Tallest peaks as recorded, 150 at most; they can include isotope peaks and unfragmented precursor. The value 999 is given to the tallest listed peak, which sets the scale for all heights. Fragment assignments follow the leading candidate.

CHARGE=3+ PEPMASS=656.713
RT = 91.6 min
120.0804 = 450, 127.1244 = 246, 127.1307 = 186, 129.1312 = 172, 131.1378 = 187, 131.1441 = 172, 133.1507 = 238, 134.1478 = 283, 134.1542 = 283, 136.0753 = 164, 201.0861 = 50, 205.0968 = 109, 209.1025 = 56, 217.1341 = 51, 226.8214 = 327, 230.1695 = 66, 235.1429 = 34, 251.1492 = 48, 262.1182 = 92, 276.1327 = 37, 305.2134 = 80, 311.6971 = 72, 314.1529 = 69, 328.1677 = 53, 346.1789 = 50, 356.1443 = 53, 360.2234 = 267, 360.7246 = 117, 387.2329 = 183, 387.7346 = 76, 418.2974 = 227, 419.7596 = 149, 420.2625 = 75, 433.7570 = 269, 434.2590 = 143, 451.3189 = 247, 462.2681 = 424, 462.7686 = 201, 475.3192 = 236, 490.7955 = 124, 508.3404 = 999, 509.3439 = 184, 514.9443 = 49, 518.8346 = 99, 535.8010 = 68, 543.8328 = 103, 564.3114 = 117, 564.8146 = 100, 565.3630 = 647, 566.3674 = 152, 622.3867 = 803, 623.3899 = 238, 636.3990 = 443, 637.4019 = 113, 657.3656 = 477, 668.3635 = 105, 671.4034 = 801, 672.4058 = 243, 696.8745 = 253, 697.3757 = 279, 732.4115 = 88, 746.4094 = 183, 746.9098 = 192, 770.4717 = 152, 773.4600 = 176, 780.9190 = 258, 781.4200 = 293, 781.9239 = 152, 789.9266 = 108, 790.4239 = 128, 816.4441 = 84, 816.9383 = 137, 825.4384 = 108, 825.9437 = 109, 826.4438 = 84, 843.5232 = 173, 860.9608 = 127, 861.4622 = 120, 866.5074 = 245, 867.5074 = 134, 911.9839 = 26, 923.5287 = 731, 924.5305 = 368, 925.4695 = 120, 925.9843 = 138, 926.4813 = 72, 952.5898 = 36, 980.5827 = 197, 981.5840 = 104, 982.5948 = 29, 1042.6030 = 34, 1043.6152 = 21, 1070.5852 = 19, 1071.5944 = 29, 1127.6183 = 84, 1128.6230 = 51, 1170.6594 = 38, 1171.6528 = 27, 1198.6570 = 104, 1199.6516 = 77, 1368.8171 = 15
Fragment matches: 451.32 is y1 +K[+304.2071] | 508.34 is y2 +G | 671.40 is y3 +Y | 770.47 is y4 +V | 418.30 is b1 +[+304.2071]-L | 565.36 is b2 +F | 622.39 is b3 +G | 866.51 is b5 +PF | 923.53 is b6 +G | 1127.62 is b8 +FG | 1198.66 is b9 +A | 1170.66 is a9 | 205.10 is int(FG) | 262.12 is int(GFG) | 276.13 is int(FGA) | 120.08 is Imm-F | 136.08 is Imm-Y | 305.21 is tag ion | 127.12 is reporter ion | 127.13 is reporter ion | 129.13 is reporter ion | 131.14 is reporter ion | 131.14 is reporter ion | 133.15 is reporter ion | 134.15 is reporter ion | 134.15 is reporter ion | 509.34 is y2 M+1 | 566.37 is b2 M+1 | 623.39 is b3 M+1 | 672.41 is y3 M+1 | 867.51 is b5 M+1 | 924.53 is b6 M+1 | 1128.62 is b8 M+1 | 1171.65 is a9 M+1 | 1199.65 is b9 M+1
Peptide call: [+304.2071]-LFGPFGFGAVYGK[+304.2071]
Match confidence: firm
Competing matches: -
Modified residues: a TMTpro tag on the N-terminus and a TMTpro tag on K13
Elemental formula: C85[13C]14H144N16[15N]4O21
Calculated monoisotopic mass: 1967.1166 Da
Matched intensity: 51%
Bonds covered: 10 of 12
From protein: Cysteine desulfurase (csdB, Q6MRA3)
Taxon: Bdellovibrio bacteriovorus
Precursor neutral mass: 1967.117 Da

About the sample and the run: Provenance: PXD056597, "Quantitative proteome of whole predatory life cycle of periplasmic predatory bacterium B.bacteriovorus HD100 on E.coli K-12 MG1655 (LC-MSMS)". The analysed material came from Bdellovibrio bacteriovorus HD100. Experimental condition: strain: HD100 and K-12 MG1655; material: cell pellet; genotype: wild type; medium: Ca/HEPES buffer. The proteins were cleaved with trypsin. Data acquired on Orbitrap Fusion Lumos.